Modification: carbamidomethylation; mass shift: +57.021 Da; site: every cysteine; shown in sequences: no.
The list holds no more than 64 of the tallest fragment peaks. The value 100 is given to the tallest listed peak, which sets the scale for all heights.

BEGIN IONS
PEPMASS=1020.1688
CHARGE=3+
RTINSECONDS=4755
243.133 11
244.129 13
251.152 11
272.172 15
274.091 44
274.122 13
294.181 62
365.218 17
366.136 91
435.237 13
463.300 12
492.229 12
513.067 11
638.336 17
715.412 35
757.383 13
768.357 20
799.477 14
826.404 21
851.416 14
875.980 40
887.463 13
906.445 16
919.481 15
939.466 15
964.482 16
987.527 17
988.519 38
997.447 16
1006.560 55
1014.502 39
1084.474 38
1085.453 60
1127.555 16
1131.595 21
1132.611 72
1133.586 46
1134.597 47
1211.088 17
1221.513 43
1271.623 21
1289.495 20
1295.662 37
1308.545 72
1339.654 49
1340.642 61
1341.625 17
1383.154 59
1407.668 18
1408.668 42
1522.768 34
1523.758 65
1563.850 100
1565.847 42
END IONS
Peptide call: AFSDRN[Deamidated]TLIIYLDKVSHSEDDCLAFK - more likely than not
Fragment annotation:
294.18 → y2
365.22 → y3
492.23 → int(CLAF)
638.34 → y5
768.36 → y13 2+
875.98 → b15 2+
906.45 → b8
919.48 → b16 2+
997.45 → y8
1014.50 → precursor-NH3 3+
1084.47 → y9
1132.61 → b10
1133.59 → y19 2+
1211.09 → b21 2+
1221.51 → y10
1295.66 → b11
1308.55 → y11
1383.15 → b24 2+
1523.76 → b13

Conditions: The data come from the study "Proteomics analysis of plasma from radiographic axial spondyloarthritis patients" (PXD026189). Organism of origin: Homo sapiens. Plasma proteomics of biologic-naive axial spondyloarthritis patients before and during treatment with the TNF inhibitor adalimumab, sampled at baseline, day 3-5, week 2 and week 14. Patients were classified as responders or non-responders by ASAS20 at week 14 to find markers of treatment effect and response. Sample conditions: material: depleted plasma; treatment: adalimumab; clinical group: axial spondyloarthritis, non-responder. Enzyme: trypsin. The peptides were measured on Q Exactive HF.